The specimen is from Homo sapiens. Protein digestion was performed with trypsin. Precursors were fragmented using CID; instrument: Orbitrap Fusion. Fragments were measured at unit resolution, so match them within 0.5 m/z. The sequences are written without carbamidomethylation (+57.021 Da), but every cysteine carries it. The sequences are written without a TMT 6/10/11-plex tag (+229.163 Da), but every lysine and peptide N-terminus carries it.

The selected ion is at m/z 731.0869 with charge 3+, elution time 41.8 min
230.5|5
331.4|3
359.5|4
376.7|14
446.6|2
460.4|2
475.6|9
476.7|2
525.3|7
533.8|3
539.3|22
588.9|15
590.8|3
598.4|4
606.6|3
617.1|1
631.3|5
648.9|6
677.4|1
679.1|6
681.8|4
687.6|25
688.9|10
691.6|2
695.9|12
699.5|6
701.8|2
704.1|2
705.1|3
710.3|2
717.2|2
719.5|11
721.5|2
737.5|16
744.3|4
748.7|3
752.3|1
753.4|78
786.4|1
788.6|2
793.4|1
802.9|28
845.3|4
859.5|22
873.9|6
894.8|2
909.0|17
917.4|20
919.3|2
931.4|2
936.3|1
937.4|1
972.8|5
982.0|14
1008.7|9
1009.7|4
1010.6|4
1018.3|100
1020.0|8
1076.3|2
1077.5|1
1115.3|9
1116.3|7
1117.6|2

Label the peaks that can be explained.
  376.7 y1+ +K
  475.6 y2+ +V
  588.9 y3+ +L
  687.6 y4+ +V
  845.3 y11++
  873.9 y12++ +G
  917.4 y13++ +S
  719.5 b5+
  539.3 b6++ +K
  631.3 b8++ +PS
  695.9 b9++ +E
  331.4 a1+
  691.6 a5+
  802.9 b11++ or y5+
  476.7 y2+ M+1

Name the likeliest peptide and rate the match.
1. ESGSEKPSEDVLVK, 99%